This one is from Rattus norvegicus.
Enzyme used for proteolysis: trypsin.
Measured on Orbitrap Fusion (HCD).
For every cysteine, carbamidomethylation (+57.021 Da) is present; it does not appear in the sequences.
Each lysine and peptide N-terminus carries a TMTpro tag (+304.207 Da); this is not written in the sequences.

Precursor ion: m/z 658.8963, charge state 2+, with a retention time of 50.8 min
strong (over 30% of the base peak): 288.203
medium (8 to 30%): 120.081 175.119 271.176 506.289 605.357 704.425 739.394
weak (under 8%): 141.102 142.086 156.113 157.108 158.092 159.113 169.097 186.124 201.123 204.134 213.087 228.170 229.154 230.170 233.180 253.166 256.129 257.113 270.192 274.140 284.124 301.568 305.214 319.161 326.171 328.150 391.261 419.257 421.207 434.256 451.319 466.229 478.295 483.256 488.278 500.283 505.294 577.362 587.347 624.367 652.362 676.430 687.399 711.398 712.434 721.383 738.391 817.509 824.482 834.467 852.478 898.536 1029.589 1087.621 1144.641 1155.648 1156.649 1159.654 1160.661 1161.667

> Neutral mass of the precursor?
1315.778 Da; that is (m/z − 1.00728) times 2.

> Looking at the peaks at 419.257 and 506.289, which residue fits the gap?
The step is 87.032; serine (S) has residue mass 87.032 and matches it.

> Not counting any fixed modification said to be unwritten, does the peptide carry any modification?
None to report.

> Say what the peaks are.
175.119  y(1) +R
288.203  y(2) +L
500.283  y(4) +PD
712.434  y(6) +VI
898.536  y(8) +SV
419.257  b(1) +N
506.289  b(2) +S
605.357  b(3) +V
704.425  b(4) +V
817.509  b(5) +I
1029.589  b(7) +PD
157.108  y(1)-H2O
158.092  y(1)-NH3
270.192  y(2)-H2O
271.176  y(2)-NH3
483.256  y(4)-NH3
488.278  b(2)-H2O
587.347  b(3)-H2O
687.399  b(4)-NH3
391.261  a(1)
478.295  a(2)
577.362  a(3)
676.430  a(4)
213.087  int. PD
326.171  int. IPD
305.214  cleaved tag

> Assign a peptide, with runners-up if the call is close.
{"NSVVIPDLR": "very high, 99%"}